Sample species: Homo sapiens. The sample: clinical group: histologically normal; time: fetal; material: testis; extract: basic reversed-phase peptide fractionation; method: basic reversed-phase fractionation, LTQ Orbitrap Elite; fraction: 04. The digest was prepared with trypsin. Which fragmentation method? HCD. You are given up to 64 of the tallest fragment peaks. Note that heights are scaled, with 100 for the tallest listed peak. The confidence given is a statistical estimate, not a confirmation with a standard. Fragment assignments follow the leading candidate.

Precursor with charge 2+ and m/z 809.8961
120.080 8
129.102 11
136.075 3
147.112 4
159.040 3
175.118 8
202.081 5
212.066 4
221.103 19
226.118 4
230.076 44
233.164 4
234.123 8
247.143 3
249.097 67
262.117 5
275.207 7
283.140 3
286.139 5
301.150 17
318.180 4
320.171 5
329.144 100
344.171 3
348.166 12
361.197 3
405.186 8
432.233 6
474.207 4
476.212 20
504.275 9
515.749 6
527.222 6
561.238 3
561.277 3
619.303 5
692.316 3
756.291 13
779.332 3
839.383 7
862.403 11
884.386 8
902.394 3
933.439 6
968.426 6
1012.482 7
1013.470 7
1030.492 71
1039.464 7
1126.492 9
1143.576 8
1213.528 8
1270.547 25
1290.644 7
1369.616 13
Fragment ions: {"147.112": "y1 +K", "275.207": "y2 +K", "504.275": "y4 +ND", "619.303": "y5 +D", "862.403": "y7 +GW", "933.439": "y8 +A", "1030.492": "y9 +P", "515.749": "y9²⁺", "1143.576": "y10 +I", "1290.644": "y11 +F", "159.040": "b1 +[Carbamyl]-D", "230.076": "b2 +A", "329.144": "b3 +V", "476.212": "b4 +F", "129.102": "y1-H2O", "1012.482": "y9-H2O", "1013.470": "y9-NH3", "212.066": "b2-H2O", "202.081": "a2", "301.150": "a3", "226.118": "int PAG", "247.143": "int VF", "318.180": "int AVF", "527.222": "int PAGWD", "120.080": "immonium F"}
ID: [Carbamyl]-DAVFIPAGWDNDKK, high, 99%
Theoretical neutral mass: 1617.7787 Da; Precursor error: -0.7 ppm; Protein: Cytoplasmic dynein 1 light intermediate chain 1 (DYNC1LI1, Q9Y6G9); Location: 319-332; Stretches of unproven order: G8-W9, N11-D12